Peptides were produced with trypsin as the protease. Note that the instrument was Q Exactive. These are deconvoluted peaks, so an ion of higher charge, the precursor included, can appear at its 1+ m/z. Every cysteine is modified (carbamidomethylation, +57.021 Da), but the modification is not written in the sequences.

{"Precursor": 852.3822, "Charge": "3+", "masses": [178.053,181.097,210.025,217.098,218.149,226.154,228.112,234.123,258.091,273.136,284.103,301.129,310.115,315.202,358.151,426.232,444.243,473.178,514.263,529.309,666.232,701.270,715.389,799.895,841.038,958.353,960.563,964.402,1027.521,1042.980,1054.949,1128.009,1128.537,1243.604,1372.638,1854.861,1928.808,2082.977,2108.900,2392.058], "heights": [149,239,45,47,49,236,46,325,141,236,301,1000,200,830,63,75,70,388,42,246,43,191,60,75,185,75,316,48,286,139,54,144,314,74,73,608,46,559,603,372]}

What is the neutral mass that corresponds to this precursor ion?
The neutral mass is 2554.125 Da, from (m/z − 1.00728) × 3.

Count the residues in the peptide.
It contains 22 residues.

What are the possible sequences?
YHGDPMPCPKEDTPNSVWEPAK
Conf.: 0.99

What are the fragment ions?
{"y2": 218.149, "int. PK": 226.154, "int. PC": 258.091, "a2": 273.136, "b2": 301.129, "int. HGD": 310.115, "y3": 315.202, "b3": 358.151, "y4-H2O": 426.232, "y4": 444.243, "b4": 473.178, "y9 2+": 514.263, "b6": 701.270, "b8": 958.353, "y9": 1027.521, "y20 2+": 1128.009, "y11": 1243.604, "y12": 1372.638, "y16": 1854.861, "y18": 2082.977, "y21": 2392.058}